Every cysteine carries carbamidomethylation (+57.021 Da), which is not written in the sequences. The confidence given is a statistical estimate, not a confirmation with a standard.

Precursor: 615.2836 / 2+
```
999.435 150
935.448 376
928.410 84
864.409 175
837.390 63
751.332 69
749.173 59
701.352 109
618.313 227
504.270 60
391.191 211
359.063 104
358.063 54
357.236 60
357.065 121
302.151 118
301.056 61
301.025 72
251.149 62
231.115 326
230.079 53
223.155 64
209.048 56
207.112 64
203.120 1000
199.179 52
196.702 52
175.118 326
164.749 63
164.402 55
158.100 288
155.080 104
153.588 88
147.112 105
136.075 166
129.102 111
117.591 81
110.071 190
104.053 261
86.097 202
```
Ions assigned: 86.097 [imm(L/I)], 104.053 [imm(M)], 136.075 [imm(Y)], 175.118 [y1+], 203.120 [a2+], 231.115 [b2+], 302.151 [b3+], 391.191 [y3+], 504.270 [y4+], 618.313 [y5+], 701.352 [y6-CH4SO+], 928.410 [y7+], 935.448 [y8-CH4SO+], 999.435 [y8+]
Suggested sequence: MVAYM[+15.9949]NITDR (99%)
Modifications: oxidation on M5
Molecular formula: C51H84N14O17S2
Monoisotopic mass: 1228.5580 Da
Error: -4.4 ppm
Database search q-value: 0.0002
Order not fixed by the main ion series: M1-V2, Y4-M5, T8-D9

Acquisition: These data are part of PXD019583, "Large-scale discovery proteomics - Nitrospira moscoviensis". Taxon: Nitrospira moscoviensis. Enzymatic digestion was performed using trypsin. Instrument used: Q Exactive.